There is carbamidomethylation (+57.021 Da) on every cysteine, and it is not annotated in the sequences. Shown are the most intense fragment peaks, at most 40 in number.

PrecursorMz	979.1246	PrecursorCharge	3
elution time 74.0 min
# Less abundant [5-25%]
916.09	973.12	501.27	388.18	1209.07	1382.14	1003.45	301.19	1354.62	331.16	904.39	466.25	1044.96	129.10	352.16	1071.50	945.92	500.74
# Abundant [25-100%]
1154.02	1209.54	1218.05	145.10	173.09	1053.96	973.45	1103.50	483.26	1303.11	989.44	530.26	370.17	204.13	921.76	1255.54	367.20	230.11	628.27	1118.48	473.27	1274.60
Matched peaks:
204.13 → y2
367.20 → y3
530.26 → y4
904.39 → y7
1003.45 → y8
1118.48 → y9
1255.54 → y10
628.27 → y10^2
1354.62 → y11
945.92 → y16^2
989.44 → y17^2
1053.96 → y18^2
1103.50 → y19^2
1154.02 → y20^2
1218.05 → y21^2
1274.60 → y22^2
1303.11 → y23^2
1382.14 → y25^2
921.76 → y25^3
173.09 → b2
230.11 → b3
331.16 → b4
388.18 → b5
501.27 → b6
129.10 → y1-H2O
1044.96 → y18-H2O^2
1209.54 → y21-NH3^2
370.17 → b5-H2O
483.26 → b6-H2O
1071.50 → b21-H2O^2
145.10 → a2
473.27 → a6
973.12 → precursor-H2O^3
973.45 → precursor-NH3^3
352.16 → VHD internal
Ranking:
#1 TAGTGIQTVESGHQDVVHDVQMDYYGK | 0.99
Modifications: none | Formula: C125H191N35O45S | Calculated mass: 2934.3454 Da | Precursor mass error: +2.2 ppm | Matched intensity: 93% | Measured neutral mass: 2934.352 Da | Order taken from the database: T1-A2, G12-V16, Q21-D23, G26-K27

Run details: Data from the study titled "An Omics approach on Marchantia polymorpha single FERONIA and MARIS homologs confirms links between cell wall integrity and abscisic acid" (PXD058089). Organism of origin: Marchantia polymorpha. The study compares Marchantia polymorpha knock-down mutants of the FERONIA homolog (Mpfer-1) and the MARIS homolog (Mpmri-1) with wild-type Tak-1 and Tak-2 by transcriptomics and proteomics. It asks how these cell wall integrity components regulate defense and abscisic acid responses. Recorded for this sample: run type: fraction series; material: thallus with rhizoids; pooled conditions: Tak-1, Tak-2, Mpfer-1, Mpmri-1; extract: strong cation exchange fractionation; fraction: SCX fraction 8. The sample was digested using trypsin. MS instrument: Q Exactive Plus | fragmentation: HCD.